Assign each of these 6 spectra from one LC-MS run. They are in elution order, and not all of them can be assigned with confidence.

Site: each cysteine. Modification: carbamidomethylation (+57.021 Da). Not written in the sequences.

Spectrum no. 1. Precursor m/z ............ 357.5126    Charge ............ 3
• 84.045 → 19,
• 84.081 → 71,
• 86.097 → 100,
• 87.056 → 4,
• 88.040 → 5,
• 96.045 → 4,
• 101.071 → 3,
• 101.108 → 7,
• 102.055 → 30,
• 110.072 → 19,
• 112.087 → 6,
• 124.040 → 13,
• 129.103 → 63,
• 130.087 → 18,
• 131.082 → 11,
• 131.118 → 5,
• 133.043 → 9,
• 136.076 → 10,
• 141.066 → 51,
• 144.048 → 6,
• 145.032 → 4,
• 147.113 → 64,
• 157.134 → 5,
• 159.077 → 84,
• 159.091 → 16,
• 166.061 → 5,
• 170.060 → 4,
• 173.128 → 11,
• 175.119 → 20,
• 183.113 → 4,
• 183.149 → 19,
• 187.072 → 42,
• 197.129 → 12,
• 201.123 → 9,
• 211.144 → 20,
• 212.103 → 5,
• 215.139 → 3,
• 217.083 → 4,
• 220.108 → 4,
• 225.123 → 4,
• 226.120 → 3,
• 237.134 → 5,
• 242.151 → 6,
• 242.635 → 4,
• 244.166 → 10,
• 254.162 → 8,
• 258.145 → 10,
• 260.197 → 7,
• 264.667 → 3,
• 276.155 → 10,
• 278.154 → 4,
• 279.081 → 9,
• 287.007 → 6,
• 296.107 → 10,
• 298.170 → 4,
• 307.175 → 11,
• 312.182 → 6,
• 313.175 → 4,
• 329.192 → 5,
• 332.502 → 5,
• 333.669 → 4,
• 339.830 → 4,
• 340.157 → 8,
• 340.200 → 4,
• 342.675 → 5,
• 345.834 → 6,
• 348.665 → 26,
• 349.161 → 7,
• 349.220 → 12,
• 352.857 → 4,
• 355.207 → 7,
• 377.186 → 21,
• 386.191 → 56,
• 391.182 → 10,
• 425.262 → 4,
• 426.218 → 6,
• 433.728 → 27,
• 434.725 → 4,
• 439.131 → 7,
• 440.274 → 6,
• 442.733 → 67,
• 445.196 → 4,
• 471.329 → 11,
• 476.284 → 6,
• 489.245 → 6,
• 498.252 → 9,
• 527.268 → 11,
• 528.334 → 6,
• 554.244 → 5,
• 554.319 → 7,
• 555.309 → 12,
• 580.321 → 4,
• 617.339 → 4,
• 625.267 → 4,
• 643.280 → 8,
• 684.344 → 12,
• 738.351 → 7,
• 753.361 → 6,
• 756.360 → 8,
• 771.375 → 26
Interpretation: GELSEDRHK
ID confidence: 0.99
Measured neutral mass: 1069.516 Da
Peak assignments:
86.097	imm. L/I
159.077	a2+
84.081	imm. K-NH3
442.733	y7++
147.113	y1+
129.103	y1-H2O+
386.191	y6++
187.072	b2+
102.055	imm. E
433.728	y7-H2O++
771.375	y6+
377.186	y6-H2O++
84.045	imm. E-H2O
110.072	imm. H
130.087	y1-NH3+
684.344	y5+
173.128	int(LS-CO)
201.123	int(LS)
498.252	y8-H2O++
101.108	imm. K
440.274	y3+
753.361	y6-H2O+
112.087	imm. R-NH3
88.040	imm. D
342.675	y5++
333.669	y5-H2O++
278.154	y4++
217.083	int(SE)
183.113	int(LS-H2O)
445.196	int(LSED)

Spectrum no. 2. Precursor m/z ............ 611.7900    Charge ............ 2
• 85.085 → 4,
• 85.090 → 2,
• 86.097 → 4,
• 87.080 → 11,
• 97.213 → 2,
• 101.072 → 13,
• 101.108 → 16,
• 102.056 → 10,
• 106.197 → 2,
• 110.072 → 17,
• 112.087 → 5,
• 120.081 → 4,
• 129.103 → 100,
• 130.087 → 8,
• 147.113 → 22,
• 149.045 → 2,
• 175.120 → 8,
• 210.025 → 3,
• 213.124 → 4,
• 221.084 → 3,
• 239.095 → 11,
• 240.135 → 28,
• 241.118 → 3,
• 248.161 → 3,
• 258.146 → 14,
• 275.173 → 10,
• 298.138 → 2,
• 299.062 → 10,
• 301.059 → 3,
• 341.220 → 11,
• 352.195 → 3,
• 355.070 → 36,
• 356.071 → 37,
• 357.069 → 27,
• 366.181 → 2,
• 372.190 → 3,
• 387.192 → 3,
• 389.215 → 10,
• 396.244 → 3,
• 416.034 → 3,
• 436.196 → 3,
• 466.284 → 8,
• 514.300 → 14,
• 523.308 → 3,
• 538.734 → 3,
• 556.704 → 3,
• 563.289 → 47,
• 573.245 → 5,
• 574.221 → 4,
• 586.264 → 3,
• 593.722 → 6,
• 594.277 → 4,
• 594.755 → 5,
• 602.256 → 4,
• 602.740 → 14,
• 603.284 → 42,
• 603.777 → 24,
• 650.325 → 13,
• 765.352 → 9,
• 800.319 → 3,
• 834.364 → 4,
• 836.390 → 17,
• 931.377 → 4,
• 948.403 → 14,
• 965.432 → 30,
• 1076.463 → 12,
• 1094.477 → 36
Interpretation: KEEADNFNQK
ID confidence: 0.99
Measured neutral mass: 1221.565 Da
Peak assignments:
129.103	y1-H2O+
1094.477	y9+
965.432	y8+
240.135	b2-H2O+
147.113	y1+
836.390	y7+
101.108	a1+
258.146	b2+
948.403	b8+
101.072	imm. Q
650.325	y5+
1076.463	b9+
389.215	y3+
275.173	y2+
102.056	imm. E
765.352	y6+
130.087	y1-NH3+
573.245	b5+
120.081	imm. F
834.364	b7+
931.377	b8-NH3+
387.192	b3+
241.118	b2-NH3+
538.734	b9++
372.190	y3-NH3+

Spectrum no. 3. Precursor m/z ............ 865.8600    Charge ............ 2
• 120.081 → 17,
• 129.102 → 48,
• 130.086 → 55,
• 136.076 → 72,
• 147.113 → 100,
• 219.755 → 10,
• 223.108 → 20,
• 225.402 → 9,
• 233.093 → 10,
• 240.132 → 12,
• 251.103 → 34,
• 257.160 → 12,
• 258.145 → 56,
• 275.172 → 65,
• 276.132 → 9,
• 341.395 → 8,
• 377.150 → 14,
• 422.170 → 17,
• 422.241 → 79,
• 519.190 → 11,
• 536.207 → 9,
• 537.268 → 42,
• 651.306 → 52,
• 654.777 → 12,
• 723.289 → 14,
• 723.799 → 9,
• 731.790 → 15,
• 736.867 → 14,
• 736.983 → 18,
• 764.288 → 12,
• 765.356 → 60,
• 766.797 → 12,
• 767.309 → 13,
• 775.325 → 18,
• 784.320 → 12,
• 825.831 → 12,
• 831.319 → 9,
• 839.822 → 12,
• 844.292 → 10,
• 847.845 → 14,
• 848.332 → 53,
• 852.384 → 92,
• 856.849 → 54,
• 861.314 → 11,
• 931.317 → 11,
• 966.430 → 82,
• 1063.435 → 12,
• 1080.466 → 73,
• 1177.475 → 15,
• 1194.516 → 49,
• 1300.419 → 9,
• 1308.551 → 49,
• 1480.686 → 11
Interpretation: YSGNNNNNSNNDFQK selected as M+1
ID confidence: 0.70
Alternatives: YSGN[Deamidated]NNNNSNNDFQK 0.10; YSGNN[Deamidated]NNNSNNDFQK 0.10
Measured neutral mass: 1729.705 Da (M+1 peak)
Peak assignments for the leading candidate:
147.113	y1+
852.384	y7+
966.430	y8+
422.241	y3+
1080.466	y9+
136.076	imm. Y
275.172	y2+
765.356	y6+
258.145	y2-NH3+
130.086	y1-NH3+
856.849	precursor-NH3++
651.306	y5+
1194.516	y10+
1308.551	y11+
129.102	y1-H2O+
537.268	y4+
251.103	b2+
223.108	a2+
775.325	y14-NH3++
422.170	b4+
120.081	imm. F
731.790	y13-NH3++
1177.475	y10-NH3+
764.288	b7+
1063.435	y9-NH3+
654.777	y11++
257.160	y2-H2O+
861.314	b8-NH3+
519.190	b5-NH3+
233.093	b2-H2O+
536.207	b5+
276.132	int(FQ)

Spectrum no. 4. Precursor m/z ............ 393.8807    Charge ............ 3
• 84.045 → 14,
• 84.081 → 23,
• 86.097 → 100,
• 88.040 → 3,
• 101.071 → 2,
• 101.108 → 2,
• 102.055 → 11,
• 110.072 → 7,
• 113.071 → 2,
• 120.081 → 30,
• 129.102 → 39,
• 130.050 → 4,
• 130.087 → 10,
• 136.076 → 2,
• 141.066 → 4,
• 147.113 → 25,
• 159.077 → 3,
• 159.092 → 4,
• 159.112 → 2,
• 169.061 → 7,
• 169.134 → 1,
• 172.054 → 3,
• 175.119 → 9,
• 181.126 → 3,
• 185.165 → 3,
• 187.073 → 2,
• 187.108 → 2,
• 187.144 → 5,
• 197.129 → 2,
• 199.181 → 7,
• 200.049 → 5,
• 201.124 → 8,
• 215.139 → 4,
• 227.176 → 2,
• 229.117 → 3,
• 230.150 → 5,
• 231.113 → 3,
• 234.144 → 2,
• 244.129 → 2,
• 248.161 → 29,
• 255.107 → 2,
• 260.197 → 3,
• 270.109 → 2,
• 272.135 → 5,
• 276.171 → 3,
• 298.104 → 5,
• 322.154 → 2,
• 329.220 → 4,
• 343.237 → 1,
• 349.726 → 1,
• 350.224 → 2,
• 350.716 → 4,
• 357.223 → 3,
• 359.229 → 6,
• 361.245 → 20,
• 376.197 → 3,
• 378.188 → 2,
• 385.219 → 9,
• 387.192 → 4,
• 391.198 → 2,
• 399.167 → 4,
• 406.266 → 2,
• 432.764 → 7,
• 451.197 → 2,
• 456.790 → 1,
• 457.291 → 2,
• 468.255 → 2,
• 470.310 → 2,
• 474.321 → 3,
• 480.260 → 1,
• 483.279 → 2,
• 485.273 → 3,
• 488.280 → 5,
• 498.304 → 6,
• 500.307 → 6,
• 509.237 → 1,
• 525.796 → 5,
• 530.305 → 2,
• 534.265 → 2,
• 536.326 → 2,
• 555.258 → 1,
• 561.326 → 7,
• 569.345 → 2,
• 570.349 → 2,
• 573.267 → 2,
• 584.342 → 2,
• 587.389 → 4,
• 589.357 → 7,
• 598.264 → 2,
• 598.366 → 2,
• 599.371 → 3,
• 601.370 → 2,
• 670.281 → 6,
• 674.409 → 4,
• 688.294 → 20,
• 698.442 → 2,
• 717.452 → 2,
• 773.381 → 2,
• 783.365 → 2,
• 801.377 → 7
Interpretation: EGQ[Deamidated]FKDIITK
ID confidence: 0.99
Measured neutral mass: 1178.620 Da
Peak assignments:
86.097	imm. L/I
129.102	y1-H2O+
120.081	imm. F
248.161	y2+
147.113	y1+
84.081	imm. K-NH3
688.294	b6-H2O+
361.245	y3+
84.045	imm. E-H2O
102.055	a1+
130.087	y1-NH3+
201.124	int(DI-CO)
432.764	y7++
589.357	y5+
199.181	int(II-CO)
169.061	b2-H2O+
801.377	b7-H2O+
359.229	y6++
488.280	y8-H2O++
525.796	y9++
230.150	y2-H2O+
187.144	int(IT-CO)
298.104	b3-H2O+
215.139	int(IT)
350.716	y6-NH3++
88.040	imm. D
276.171	int(FK)
159.077	a2+
181.126	y3++
229.117	int(DI)
391.198	int(FKD)
101.108	imm. K
227.176	int(II)
717.452	y6+
244.129	int(KD)
573.267	b5-H2O+
187.073	b2+
350.224	y6-H2O++
197.129	int(IT-H2O)
343.237	y3-H2O+
Looks chimeric with: DRLLASTLVHSVKK, charge 4, m/z 392.49; its peaks: b2+ 272.135, b3+ 385.219, b4+ 498.304, b5+ 569.345, y5+ 598.366

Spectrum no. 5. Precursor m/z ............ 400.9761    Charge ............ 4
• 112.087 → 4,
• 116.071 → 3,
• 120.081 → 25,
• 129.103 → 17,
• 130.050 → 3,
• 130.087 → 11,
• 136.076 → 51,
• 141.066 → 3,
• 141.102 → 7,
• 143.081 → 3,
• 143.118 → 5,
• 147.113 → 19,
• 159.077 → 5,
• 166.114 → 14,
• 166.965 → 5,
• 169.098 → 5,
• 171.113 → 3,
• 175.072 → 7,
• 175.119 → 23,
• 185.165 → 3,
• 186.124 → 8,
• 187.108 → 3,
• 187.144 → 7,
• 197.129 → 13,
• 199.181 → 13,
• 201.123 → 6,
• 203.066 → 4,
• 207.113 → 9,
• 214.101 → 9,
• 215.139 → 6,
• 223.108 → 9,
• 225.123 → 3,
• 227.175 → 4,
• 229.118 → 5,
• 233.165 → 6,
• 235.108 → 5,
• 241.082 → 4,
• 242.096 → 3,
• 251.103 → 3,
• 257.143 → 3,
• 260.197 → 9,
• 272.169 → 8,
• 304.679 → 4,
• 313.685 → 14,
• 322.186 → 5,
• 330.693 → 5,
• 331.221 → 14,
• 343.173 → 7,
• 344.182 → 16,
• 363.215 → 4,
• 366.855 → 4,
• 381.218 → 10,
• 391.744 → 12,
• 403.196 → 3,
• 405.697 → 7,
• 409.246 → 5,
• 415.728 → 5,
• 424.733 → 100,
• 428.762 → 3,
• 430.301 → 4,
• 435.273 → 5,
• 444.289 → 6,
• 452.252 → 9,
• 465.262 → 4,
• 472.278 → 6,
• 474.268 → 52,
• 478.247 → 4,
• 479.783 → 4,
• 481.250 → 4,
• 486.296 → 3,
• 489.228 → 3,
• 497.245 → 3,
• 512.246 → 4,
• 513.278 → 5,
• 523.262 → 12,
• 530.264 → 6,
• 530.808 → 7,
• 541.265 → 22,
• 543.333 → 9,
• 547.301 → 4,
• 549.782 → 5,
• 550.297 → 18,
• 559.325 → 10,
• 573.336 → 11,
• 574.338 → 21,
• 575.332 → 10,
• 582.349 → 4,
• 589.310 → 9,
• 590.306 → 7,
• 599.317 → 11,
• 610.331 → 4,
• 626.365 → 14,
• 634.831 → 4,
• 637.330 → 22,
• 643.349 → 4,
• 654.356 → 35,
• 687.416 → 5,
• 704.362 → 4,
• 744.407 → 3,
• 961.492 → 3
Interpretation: GERPTLVSTLTDRR
ID confidence: 0.99
Measured neutral mass: 1599.875 Da
Peak assignments:
424.733	y7++
474.268	y8++
654.356	b6+
175.119	y1+
637.330	b6-NH3+
331.221	y2+
626.365	a6+
166.114	y2++
523.262	b5-H2O+
381.218	y6++
343.173	b3+
530.808	y9++
472.278	y12+++
530.264	y4-NH3+
415.728	y7-H2O++
330.693	y5++
159.077	a2+
465.262	y8-H2O++
112.087	imm. R-NH3
643.349	y5-NH3+
547.301	y4+
744.407	y6-NH3+

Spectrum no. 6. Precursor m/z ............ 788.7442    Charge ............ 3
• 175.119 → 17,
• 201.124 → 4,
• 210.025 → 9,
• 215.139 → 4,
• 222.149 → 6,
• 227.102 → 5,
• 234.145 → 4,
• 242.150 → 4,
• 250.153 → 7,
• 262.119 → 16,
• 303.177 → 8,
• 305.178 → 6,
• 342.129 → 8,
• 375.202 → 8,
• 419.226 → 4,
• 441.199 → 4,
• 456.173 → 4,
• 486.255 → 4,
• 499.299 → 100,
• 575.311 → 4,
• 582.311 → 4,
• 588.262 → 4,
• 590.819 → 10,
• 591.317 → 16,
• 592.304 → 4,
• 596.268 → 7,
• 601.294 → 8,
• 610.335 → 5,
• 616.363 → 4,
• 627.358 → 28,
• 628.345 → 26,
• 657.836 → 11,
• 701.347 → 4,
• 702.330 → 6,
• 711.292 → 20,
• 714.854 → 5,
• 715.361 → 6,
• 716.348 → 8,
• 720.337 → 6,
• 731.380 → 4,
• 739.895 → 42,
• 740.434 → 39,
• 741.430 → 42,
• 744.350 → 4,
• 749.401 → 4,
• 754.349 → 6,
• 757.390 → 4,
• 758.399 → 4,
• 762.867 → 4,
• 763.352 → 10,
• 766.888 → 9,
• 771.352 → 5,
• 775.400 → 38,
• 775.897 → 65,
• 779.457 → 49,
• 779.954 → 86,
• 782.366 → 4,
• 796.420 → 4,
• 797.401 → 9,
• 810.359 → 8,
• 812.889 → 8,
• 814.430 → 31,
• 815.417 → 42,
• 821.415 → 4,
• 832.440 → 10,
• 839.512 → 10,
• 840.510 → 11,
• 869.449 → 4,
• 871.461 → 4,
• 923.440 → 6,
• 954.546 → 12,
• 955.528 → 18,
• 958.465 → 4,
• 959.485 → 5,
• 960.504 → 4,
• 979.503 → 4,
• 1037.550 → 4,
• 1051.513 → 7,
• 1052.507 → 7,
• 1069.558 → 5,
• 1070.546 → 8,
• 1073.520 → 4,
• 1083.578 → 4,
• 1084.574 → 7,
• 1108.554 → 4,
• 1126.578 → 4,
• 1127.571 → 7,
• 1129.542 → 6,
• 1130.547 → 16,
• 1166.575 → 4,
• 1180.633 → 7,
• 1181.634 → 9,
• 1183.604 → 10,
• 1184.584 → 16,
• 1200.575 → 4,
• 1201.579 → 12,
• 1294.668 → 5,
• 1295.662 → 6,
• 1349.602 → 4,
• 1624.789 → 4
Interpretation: VKEESQLPGTGGPEDVLQ[Deamidated]PVQR
ID confidence: 0.99
Measured neutral mass: 2363.211 Da
Peak assignments:
499.299	y4+
775.897	y15++
741.430	y6+
814.430	b7+
628.345	y5+
955.528	y8+
175.119	y1+
591.317	y10++
840.510	y7+
832.440	y16++
1183.604	b12+
1181.634	y10+
797.401	b7-NH3+
766.888	y15-H2O++
303.177	y2+
342.129	int(PED)
1084.574	y9+
250.153	y4++
754.349	b15-NH3++
1295.662	y12+
1069.558	b10+
701.347	b6+
762.867	b15++
796.420	b7-H2O+
486.255	b4+
441.199	int(PEDV)
592.304	b12++
1166.575	b12-NH3+
582.311	y10-H2O++
1108.554	b11-H2O+
1126.578	b11+

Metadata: Derived from Homo sapiens. For these spectra the fragmentation method was HCD.